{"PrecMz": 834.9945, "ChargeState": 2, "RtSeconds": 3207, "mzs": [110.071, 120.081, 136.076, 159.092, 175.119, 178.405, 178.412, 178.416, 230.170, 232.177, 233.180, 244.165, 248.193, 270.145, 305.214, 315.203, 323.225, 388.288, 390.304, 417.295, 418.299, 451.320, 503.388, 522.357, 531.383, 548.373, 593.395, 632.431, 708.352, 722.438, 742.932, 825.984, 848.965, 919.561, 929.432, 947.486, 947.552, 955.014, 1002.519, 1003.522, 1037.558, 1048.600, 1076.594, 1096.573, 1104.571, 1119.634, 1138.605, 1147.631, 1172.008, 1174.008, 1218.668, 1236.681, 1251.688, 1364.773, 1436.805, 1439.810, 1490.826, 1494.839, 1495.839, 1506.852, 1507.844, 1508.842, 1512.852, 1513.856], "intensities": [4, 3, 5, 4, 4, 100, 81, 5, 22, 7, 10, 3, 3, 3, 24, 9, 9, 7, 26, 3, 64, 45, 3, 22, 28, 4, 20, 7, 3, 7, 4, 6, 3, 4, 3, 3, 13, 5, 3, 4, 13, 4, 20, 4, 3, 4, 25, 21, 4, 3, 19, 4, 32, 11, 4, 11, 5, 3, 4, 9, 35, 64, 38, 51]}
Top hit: (+304.21)-IITE(-18.01)GFEAAK(+304.21) [0.85]
PTMs: a TMTpro tag on the N-terminus, dehydration on E4 and a TMTpro tag on K10
Elemental formula: C65[13C]14H127N13[15N]4O21
Monoisotopic mass: 1667.9744 Da
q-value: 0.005
Taxon: Homo sapiens
Measured neutral mass: 1667.974 Da
Order taken from the database: E4-F6
Ions assigned: 451.320 = y1 | 522.357 = y2 | 593.395 = y3 | 722.438 = y4 | 1037.558 = y7 | 1138.605 = y8 | 1251.688 = y9 | 418.299 = b1 | 531.383 = b2 | 632.431 = b3 | 947.552 = b6 | 1076.594 = b7 | 1147.631 = b8 | 1218.668 = b9 | 390.304 = a1 | 503.388 = a2 | 919.561 = a6 | 1048.600 = a7 | 1119.634 = a8 | 825.984 = precursor-H2O^2+ | 120.081 = Imm-F | 305.214 = intact tag

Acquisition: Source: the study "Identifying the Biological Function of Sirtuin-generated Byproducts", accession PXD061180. Biological source: Homo sapiens. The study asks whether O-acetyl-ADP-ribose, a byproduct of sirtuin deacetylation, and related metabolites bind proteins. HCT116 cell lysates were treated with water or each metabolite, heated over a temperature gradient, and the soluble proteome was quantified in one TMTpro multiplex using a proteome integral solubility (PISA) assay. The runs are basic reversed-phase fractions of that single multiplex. Sample details: strain: HCT116; material: cell lysate; extract: soluble fraction after 48-58 °C heat gradient; multiplexed treatments: water control, O-acetyl-ADP-ribose, ADP-ribose, nicotinamide, NAD, AMP (1 mM each). Protease used: trypsin. The fragmentation method was HCD, and the measurements were made on Orbitrap Fusion Lumos.